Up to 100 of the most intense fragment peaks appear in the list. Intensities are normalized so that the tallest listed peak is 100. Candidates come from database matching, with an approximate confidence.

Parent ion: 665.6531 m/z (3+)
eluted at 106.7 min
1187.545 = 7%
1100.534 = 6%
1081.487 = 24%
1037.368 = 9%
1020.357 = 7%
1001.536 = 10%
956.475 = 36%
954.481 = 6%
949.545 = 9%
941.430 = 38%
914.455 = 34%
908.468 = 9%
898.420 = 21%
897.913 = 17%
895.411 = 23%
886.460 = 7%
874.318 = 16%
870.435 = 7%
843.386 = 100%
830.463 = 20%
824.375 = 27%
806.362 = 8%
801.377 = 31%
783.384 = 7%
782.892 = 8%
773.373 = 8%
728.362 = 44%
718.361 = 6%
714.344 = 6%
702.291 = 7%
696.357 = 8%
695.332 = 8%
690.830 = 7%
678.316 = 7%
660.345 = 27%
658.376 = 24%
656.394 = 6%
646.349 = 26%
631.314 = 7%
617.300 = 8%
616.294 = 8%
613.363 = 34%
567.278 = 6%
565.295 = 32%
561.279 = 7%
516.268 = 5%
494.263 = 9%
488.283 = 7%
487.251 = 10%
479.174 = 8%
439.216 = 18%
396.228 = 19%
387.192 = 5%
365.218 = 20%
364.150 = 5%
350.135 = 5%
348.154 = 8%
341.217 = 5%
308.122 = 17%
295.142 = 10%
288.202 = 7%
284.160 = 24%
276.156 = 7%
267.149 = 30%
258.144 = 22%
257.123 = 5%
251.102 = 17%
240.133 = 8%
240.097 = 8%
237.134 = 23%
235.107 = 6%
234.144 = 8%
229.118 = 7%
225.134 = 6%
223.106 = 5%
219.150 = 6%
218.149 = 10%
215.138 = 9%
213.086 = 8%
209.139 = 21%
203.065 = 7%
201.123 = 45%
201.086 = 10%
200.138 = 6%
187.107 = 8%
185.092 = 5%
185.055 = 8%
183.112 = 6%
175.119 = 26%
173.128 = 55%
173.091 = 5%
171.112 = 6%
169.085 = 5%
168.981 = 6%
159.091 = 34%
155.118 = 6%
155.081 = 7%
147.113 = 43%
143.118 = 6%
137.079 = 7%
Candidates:
  LSDDDRVIWAEQQYEK (secure, 99%)
Mods: none | Calculated monoisotopic mass: 1993.9381 Da | Matched intensity: 34% | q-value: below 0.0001 | Observed mass: 1993.937 Da
Peak identities:
147.11: y1
159.09: imm W
173.13: a2
183.11: b2-H2O
201.12: b2
258.14: y2-H2O
276.16: y2
439.22: y3
567.28: y4
678.32: y5-NH3
695.33: y5
773.37: a7
782.89: y12 2+
801.38: b7
806.36: y6-H2O
824.38: y6
886.46: a8
895.41: y7
897.91: y14 2+
898.42: y14 2+ isotope
914.46: b8
941.43: y15 2+
1081.49: y8
1100.53: b9

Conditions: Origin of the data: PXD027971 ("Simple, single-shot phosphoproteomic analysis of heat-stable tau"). The study covers Macaca mulatta and Rattus norvegicus. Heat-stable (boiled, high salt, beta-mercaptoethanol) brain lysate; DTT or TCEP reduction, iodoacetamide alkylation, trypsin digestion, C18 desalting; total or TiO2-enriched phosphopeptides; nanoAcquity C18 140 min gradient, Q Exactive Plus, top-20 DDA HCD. Conditions of this sample: material: dorsolateral prefrontal cortex; time: 15.5 years of age; age group: young; extract: heat-stable fraction, total lysate (unenriched). The proteins were cleaved with trypsin.